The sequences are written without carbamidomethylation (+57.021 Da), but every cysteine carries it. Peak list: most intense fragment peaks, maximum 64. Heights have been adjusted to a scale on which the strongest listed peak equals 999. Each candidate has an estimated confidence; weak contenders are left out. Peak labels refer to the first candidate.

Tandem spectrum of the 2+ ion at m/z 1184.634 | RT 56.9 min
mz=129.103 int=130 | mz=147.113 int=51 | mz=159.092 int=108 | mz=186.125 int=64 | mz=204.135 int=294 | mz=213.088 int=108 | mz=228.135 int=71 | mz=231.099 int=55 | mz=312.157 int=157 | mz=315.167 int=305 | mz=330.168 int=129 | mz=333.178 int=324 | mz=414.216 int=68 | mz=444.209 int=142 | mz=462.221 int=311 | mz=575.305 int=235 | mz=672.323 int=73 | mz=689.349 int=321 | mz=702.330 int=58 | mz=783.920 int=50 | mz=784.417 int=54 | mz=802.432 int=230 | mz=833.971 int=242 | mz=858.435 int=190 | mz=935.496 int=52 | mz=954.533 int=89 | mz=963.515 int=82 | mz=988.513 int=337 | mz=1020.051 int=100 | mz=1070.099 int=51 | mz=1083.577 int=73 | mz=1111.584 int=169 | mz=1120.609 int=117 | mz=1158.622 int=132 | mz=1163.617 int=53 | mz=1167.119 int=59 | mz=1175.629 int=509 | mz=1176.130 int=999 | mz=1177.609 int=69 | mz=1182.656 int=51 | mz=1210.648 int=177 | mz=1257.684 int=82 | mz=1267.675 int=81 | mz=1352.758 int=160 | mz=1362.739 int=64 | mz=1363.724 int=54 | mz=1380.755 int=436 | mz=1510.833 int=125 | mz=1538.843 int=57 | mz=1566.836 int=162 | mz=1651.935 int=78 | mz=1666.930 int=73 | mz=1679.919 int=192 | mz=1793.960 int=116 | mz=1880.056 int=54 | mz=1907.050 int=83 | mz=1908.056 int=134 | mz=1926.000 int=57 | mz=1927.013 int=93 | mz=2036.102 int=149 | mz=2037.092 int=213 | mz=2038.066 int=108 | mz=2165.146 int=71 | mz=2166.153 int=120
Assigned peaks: 129.10 (y1-H2O), 147.11 (y1), 159.09 (imm. W), 186.13 (y2-H2O), 204.14 (y2), 213.09 (b2-H2O), 228.14 (internal-LN), 231.10 (b2), 312.16 (b3-H2O), 315.17 (y3-H2O), 330.17 (b3), 333.18 (y3), 414.22 (internal-WLN), 444.21 (y4-H2O), 462.22 (y4), 575.31 (y5), 672.32 (y6-NH3), 689.35 (y6), 702.33 (b7), 783.92 (b15++), 784.42 (y7-H2O), 802.43 (y7), 833.97 (y15++), 858.44 (b8), 963.52 (y18++), 988.51 (y8), 1020.05 (y19++), 1083.58 (a11), 1111.58 (b11), 1158.62 (y10), 1175.63 (precursor-H2O++), 1176.13 (precursor-NH3++), 1182.66 (a12), 1210.65 (b12), 1257.68 (y11), 1267.68 (b13), 1352.76 (a14), 1362.74 (b14-H2O), 1363.72 (b14-NH3), 1380.76 (b14), 1510.83 (y14), 1538.84 (a15), 1566.84 (b15), 1666.93 (y15), 1679.92 (b16), 1793.96 (b17), 1907.05 (b18), 1908.06 (b18 isotope), 1926.00 (y18), 1927.01 (y18 isotope), 2036.10 (b19), 2037.09 (b19 isotope), 2165.15 (b20), 2166.15 (b20 isotope)
Best hit: ETVLGSDRPGVVGIWLNLEEGK 0.99
Modified residues: none; Formula: C105H170N28O34; Matched intensity: 92%; From protein: E3 ubiquitin-protein ligase RNF135 (RNF135, Q8IUD6); Neutral mass: 2367.253 Da; Order not fixed by the main ion series: E1-T2, G5-D7, P9-V11

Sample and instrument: The material is from Homo sapiens. Proteolysis was carried out with trypsin. Fragmentation was done with HCD.